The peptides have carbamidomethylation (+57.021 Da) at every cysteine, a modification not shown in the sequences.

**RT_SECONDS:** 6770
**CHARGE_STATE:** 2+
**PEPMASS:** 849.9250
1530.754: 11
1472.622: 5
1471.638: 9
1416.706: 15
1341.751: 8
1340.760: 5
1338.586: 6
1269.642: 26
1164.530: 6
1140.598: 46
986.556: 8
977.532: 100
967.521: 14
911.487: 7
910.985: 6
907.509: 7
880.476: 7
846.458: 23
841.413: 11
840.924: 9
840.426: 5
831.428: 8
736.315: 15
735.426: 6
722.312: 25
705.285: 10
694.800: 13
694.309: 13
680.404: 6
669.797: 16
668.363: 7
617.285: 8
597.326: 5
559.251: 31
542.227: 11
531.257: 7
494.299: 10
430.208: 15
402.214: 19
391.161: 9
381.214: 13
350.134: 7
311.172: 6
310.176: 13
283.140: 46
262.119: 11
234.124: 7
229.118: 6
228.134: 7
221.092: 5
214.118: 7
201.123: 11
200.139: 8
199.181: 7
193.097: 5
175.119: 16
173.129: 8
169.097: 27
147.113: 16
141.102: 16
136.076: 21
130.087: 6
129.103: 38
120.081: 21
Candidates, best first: {"PANFQ(+0.98)YPAESVLAYK": 0.99}
Mods: deamidation on Q5; Elemental formula: C80H115N17O24; Theoretical neutral mass: 1697.8301 Da; Mass error: +3.2 ppm; Matched intensity: 68%; From protein: NAD(P)H dehydrogenase [quinone] 1 (NQO1, P15559); Position in protein: 63-77; Species: Homo sapiens; Observed mass: 1697.835 Da; Order taken from the database: P1-A2, A8-E9, S10-V11
Annotation:
120.081: immonium F
129.103: y1-H2O
130.087: y1-NH3
136.076: immonium Y
141.102: a2
147.113: y1
169.097: b2
234.124: int. NF-CO
262.119: int. NF
283.140: b3
310.176: y2
381.214: y3
391.161: int. NFQ(+0.98)
402.214: a4
430.208: b4
494.299: y4
531.257: a5
542.227: b5-NH3
559.251: b5
597.326: int. PAESVL
680.404: y6
705.285: b6-NH3
722.312: b6
840.924: p-H2O^2
841.413: p-NH3^2
880.476: y8
977.532: y9
1140.598: y10
1269.642: y11
1416.706: y12
1530.754: y13

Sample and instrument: Biological source: Homo sapiens. Sample conditions: material: glioblastoma cell line cells. Ion dissociation was performed by HCD.